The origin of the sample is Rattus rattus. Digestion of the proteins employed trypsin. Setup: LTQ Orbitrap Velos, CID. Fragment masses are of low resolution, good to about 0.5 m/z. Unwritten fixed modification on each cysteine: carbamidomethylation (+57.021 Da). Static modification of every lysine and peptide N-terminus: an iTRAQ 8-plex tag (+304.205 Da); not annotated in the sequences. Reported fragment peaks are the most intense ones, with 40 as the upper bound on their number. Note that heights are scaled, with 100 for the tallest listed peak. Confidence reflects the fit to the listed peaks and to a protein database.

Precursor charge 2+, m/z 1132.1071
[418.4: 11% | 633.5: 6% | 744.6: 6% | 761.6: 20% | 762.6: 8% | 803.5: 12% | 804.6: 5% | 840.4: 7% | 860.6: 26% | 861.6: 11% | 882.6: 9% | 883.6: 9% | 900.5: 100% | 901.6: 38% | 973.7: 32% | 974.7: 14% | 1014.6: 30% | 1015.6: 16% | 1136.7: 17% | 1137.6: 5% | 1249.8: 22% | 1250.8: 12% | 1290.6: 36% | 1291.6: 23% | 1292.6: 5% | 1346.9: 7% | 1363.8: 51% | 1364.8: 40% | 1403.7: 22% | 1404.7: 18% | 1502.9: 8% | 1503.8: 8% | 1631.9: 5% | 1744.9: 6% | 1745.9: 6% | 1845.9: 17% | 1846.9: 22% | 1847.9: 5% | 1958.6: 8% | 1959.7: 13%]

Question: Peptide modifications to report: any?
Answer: No, nothing to report.

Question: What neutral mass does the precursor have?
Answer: 2262.200 Da, obtained as 2 × (m/z − 1.00728).

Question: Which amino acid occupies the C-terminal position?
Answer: R, that is, arginine.

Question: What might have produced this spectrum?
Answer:
#1 ITNQVIYLNPPIEECR, probability 0.99

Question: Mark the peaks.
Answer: 803.5 = y(6), 900.5 = y(7), 1014.6 = y(8), 1290.6 = y(10), 1403.7 = y(11), 1502.9 = y(12), 1744.9 = y(14), 1845.9 = y(15), 418.4 = b(1), 633.5 = b(3), 761.6 = b(4), 860.6 = b(5), 973.7 = b(6), 1136.7 = b(7), 1249.8 = b(8), 1363.8 = b(9), 882.6 = y(7)-H2O, 883.6 = y(7)-NH3, 744.6 = b(4)-NH3, 1346.9 = b(9)-NH3, 762.6 = b(4) isotope, 804.6 = y(6) isotope, 861.6 = b(5) isotope, 901.6 = y(7) isotope, 974.7 = b(6) isotope, 1015.6 = y(8) isotope, 1137.6 = b(7) isotope, 1250.8 = b(8) isotope, 1291.6 = y(10) isotope, 1364.8 = b(9) isotope, 1404.7 = y(11) isotope, 1503.8 = y(12) isotope, 1745.9 = y(14) isotope, 1846.9 = y(15) isotope

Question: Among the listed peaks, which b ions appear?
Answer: b1, b3, b4, b5, b6, b7, b8 and b9.

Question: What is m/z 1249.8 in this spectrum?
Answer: That's b(8) at m/z 1249.8, in other words the first 8 residues (ITNQVIYL), charge 1+.

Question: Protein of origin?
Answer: Cytoplasmic dynein 1 heavy chain 1 (Dync1h1, P38650, Rattus norvegicus), residues 962 to 977; it is shared, with other genes numbering 1.

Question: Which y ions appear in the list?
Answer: y6, y7, y8, y10, y11, y12, y14 and y15.